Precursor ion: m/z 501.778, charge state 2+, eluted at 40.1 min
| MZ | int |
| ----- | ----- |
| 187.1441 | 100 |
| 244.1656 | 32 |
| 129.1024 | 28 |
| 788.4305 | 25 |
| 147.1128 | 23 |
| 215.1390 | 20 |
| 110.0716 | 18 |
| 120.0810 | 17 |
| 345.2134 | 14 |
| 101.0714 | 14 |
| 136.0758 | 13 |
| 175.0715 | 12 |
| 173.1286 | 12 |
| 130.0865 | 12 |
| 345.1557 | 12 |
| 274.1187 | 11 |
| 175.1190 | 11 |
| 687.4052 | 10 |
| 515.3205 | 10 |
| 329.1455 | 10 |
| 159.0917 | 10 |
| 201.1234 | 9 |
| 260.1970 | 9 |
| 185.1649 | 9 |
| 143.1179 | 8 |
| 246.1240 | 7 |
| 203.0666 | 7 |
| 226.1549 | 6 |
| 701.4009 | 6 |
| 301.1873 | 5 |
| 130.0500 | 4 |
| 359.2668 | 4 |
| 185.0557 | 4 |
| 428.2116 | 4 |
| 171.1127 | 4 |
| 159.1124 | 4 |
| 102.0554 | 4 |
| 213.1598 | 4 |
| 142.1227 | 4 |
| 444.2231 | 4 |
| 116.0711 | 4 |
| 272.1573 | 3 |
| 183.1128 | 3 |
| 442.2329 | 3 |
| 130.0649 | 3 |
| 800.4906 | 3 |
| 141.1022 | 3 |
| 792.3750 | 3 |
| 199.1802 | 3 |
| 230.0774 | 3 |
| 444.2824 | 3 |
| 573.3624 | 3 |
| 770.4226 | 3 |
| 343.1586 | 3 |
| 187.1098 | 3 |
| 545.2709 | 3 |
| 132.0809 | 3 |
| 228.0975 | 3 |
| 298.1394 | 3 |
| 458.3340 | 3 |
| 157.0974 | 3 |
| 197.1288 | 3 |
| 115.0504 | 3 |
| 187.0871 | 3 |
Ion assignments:
  147.1128 y1
  260.1970 y2
  359.2668 y3
  458.3340 y4
  573.3624 y5
  687.4052 y6
  800.4906 y7
  203.0666 b2
  129.1024 y1-H2O
  130.0865 y1-NH3
  185.0557 b2-H2O
  298.1394 b3-H2O
  175.0715 a2
Peptide call: DSLNDVVLK [almost certain, 99%]
PTMs: none
Share of listed intensity explained: 21%
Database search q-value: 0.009
Precursor neutral mass: 1001.541 Da

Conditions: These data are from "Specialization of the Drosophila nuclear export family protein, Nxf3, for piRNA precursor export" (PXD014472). organism=Drosophila melanogaster. The study asks how piRNA precursors from dual-strand clusters in Drosophila ovaries are exported from the nucleus, and identifies Bootlegger and Nxf3 as required factors. Nxf3 was immunoprecipitated from wild-type ovaries and its co-purifying proteins were identified by mass spectrometry. Sample details: strain: w1118; material: ovary; genotype: wild type (control); time: 3-5 days old; treatment: Nxf3 immunoprecipitation; extract: anti-Nxf3 immunoprecipitate, on-bead trypsin digest. Proteins were proteolysed with trypsin. Note that the data were acquired on Q Exactive HF with HCD fragmentation.